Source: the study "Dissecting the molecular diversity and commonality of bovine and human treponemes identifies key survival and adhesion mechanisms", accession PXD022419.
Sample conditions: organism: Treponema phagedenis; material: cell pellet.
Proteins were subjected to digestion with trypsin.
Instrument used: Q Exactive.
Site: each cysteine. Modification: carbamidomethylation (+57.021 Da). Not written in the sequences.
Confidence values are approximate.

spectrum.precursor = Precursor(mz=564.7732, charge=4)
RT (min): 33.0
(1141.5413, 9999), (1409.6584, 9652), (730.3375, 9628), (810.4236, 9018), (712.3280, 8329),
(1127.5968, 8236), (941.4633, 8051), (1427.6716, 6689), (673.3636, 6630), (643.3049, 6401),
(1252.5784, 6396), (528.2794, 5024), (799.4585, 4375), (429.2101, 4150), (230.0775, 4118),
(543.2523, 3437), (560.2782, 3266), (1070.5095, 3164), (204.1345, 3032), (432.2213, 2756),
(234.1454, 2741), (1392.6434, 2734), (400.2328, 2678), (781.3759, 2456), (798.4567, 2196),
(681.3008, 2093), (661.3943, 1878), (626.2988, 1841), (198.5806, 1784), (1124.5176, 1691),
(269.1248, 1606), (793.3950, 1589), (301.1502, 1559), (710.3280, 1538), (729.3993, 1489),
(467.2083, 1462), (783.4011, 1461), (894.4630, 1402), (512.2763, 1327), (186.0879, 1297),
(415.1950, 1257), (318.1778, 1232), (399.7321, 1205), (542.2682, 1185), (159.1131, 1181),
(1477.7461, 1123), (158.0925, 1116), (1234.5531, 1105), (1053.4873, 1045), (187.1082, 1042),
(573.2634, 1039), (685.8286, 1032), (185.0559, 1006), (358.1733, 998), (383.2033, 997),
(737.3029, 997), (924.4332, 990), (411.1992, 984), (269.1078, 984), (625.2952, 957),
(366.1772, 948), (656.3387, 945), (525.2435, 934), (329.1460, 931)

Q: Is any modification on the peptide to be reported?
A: No.

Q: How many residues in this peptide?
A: It has 21 residues.

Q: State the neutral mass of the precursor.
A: 2255.064 Da, which is the difference m/z − 1.00728 multiplied by 4.

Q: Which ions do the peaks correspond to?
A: 204.13 = y2 | 318.18 = y3 | 432.22 = y4 | 560.28 = y5 | 673.36 = y6 | 810.42 = y7 | 941.46 = y8 | 1070.51 = y9 | 1141.54 = y10 | 685.83 = y12(2+) | 1427.67 = y13 | 429.21 = b4 | 528.28 = b5 | 643.30 = b6 | 730.34 = b7 | 187.11 = y2-NH3 | 301.15 = y3-NH3 | 415.20 = y4-NH3 | 543.25 = y5-NH3 | 656.34 = y6-NH3 | 793.40 = y7-NH3 | 924.43 = y8-NH3 | 1053.49 = y9-NH3 | 1124.52 = y10-NH3 | 1252.58 = y11-NH3 | 626.30 = y11-H2O(2+) | 1409.66 = y13-H2O | 411.20 = b4-H2O | 625.30 = b6-H2O | 712.33 = b7-H2O | 158.09 = internal-NA-CO | 186.09 = internal-NA | 269.11 = internal-MH | 329.15 = internal-QAE | 358.17 = internal-GTQA

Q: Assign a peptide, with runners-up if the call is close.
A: {"KNADVDSVGTQAEMHLQNNGK": "99%"}

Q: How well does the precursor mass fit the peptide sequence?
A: Theoretical m/z = 564.7723, thus error = +1.6 ppm.

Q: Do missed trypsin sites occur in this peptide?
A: Cleavage did not occur after K1; the total is 1.

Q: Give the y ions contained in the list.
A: y2, y3, y4, y5, y6, y7, y8, y9, y10, y12 and y13.

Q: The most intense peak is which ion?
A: What appears at m/z 1141.5413 is y10, namely the last 10 residues (AEMHLQNNGK), charge 1+.